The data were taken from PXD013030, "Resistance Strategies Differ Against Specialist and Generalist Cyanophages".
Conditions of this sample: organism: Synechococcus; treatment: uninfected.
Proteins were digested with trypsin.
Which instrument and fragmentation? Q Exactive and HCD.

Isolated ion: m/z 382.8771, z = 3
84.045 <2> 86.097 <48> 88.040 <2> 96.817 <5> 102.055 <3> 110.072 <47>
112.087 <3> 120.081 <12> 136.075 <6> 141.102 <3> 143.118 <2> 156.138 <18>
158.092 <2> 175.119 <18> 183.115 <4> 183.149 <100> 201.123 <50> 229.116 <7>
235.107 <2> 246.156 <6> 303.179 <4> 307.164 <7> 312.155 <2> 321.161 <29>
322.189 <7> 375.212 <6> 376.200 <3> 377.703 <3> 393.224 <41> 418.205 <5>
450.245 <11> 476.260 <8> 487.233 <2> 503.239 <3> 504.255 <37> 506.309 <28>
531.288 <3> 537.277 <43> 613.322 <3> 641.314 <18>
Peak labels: 175.119 = y_1, 246.156 = y_2, 393.224 = y_3, 506.309 = y_4, 322.189 = y_5^2+, 307.164 = y_7^3+, 375.212 = b_3, 504.255 = b_4, 641.314 = b_5, 321.161 = b_5^2+, 377.703 = b_6^2+, 158.092 = y_1-NH3, 376.200 = y_3-NH3, 487.233 = b_4-NH3, 312.155 = b_5-H2O^2+, 476.260 = a_4, 613.322 = a_5, 84.045 = immonium E-H2O, 86.097 = immonium L/I, 102.055 = immonium E, 110.072 = immonium H, 112.087 = immonium R-NH3, 120.081 = immonium F
Proposed sequence: RAFEHIFAR
Conf.: confident, 99%
Modifications: none
Matched intensity: 56%
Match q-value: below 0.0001
Order taken from the database: R1-A2